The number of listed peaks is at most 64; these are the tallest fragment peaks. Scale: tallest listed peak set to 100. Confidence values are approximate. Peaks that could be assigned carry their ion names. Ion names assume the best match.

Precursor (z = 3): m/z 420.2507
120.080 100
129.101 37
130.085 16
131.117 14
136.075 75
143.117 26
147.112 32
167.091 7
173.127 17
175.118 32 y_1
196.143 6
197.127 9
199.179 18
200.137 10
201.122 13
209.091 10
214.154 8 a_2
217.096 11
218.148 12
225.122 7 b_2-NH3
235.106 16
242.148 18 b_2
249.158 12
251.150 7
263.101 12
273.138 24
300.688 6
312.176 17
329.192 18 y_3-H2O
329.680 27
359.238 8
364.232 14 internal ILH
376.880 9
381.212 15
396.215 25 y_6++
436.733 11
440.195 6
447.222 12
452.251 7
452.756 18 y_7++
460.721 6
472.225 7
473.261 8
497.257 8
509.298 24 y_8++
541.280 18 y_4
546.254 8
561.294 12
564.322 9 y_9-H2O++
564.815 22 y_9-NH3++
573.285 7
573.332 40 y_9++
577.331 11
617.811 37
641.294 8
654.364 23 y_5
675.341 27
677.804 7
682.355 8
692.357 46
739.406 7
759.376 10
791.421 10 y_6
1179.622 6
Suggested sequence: LQILHIH[+57.0215]TAR
Posterior probability: 75%
Precursor neutral mass: 1257.730 Da

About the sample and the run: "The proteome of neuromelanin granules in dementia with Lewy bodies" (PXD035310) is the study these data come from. The sample under study is from Homo sapiens. Digestion enzyme: trypsin. Precursors were fragmented using HCD; instrument: Orbitrap Fusion Lumos.